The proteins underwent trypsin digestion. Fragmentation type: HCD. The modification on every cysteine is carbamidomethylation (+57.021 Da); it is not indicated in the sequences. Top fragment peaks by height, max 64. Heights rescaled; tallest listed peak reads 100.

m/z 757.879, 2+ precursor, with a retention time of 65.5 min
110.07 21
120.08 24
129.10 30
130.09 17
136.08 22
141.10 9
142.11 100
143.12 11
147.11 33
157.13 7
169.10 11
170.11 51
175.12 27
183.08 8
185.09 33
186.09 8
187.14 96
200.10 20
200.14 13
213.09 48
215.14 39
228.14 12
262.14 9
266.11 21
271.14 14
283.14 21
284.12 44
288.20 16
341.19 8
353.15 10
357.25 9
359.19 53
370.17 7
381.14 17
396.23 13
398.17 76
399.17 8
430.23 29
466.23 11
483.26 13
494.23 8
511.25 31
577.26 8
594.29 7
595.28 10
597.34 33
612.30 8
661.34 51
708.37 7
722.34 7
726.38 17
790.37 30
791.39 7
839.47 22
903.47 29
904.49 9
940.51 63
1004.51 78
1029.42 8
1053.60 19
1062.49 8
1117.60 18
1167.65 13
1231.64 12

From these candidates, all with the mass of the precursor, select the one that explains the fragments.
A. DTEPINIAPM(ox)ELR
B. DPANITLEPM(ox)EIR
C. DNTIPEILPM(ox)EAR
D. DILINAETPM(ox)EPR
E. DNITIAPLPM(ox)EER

It is B, DPANITLEPM(ox)EIR.

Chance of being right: 98%
Peaks accounted for: y1 at 175.12, y2 at 288.20, y5 at 661.34, y6 at 790.37, y7 at 903.47, y8 at 1004.51, y9 at 1117.60, y10 at 1231.64, b2 at 213.09, b3 at 284.12, b4 at 398.17, b5 at 511.25, b6 at 612.30, y5-CH4SO at 597.34, y6-CH4SO at 726.38, y7-CH4SO at 839.47, y8-CH4SO at 940.51, y9-CH4SO at 1053.60, b3-H2O at 266.11, b4-NH3 at 381.14, b5-NH3 at 494.23, b6-H2O at 594.29, b6-NH3 at 595.28, a2 at 185.09, a4 at 370.17, a5 at 483.26, internal-PAN at 283.14, internal-PANI at 396.23